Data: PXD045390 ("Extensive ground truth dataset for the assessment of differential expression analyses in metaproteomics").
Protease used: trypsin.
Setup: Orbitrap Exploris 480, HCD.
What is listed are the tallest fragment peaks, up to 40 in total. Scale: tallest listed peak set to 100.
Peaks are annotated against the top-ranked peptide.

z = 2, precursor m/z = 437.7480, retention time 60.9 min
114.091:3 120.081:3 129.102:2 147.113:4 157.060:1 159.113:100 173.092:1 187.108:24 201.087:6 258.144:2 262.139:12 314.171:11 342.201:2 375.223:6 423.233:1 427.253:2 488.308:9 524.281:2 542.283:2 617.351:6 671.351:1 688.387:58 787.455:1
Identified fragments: 147.113 is y1 +K, 262.139 is y2 +D, 375.223 is y3 +I, 488.308 is y4 +L, 617.351 is y5 +E, 688.387 is y6 +A, 787.455 is y7 +V, 187.108 is b2 +SV, 258.144 is b3 +A, 129.102 is y1-H2O, 159.113 is a2, 173.092 is int AE-CO, 201.087 is int AE, 314.171 is int AEL, 342.201 is int LID, 427.253 is int AELI
Call: SVAELIDK (confidence 0.98)
PTMs: none | Precursor error: +0.8 ppm | Backbone bonds with an ion: 7 of 7 | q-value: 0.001 | Neutral mass: 873.481 Da